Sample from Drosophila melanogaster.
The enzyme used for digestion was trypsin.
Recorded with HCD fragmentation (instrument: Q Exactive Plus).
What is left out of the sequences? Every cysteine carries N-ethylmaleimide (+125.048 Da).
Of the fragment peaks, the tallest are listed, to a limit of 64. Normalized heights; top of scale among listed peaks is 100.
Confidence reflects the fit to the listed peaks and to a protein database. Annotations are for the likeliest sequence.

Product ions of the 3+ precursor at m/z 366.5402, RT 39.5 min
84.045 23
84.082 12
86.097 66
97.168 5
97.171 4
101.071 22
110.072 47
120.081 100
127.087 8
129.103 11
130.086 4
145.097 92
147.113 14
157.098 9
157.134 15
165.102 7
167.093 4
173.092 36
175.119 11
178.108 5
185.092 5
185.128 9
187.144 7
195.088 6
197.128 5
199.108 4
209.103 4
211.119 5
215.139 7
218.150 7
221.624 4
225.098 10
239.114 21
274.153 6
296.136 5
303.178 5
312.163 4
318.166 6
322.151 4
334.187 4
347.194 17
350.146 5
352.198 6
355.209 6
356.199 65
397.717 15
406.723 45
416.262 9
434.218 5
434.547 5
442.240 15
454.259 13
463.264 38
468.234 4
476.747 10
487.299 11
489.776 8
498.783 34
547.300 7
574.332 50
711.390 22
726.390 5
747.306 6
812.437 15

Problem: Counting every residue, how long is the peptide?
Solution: Its length is 10 residues.

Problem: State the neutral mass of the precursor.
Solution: It is 1096.599 Da, since (m/z − 1.00728) × 3 gives that value.

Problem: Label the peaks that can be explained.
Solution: 84.045 imm(Q-NH3), 86.097 imm(L/I), 101.071 imm(Q), 110.072 imm(H), 145.097 a2+, 157.134 internal AI-CO, 173.092 b2+, 175.119 y1+, 185.128 internal AI, 187.144 internal IT-CO, 197.128 internal IT-H2O, 211.119 internal TH-CO, 215.139 internal IT, 225.098 internal HS, 239.114 internal TH, 296.136 internal HSA, 303.178 y2+, 334.187 internal ITH-H2O, 347.194 y6-H2O++, 352.198 internal ITH, 356.199 y6++, 397.717 y7-H2O++, 406.723 y7++, 416.262 y3+, 454.259 y8-H2O++, 463.264 y8++, 487.299 y4+, 489.776 y9-H2O++, 498.783 y9++, 574.332 y5+, 711.390 y6+, 812.437 y7+

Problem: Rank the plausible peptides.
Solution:
- TAITHSALQR, probability 0.99

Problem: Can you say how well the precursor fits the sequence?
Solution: Compared with the calculated m/z (366.5402), the error amounts to -0.1 ppm.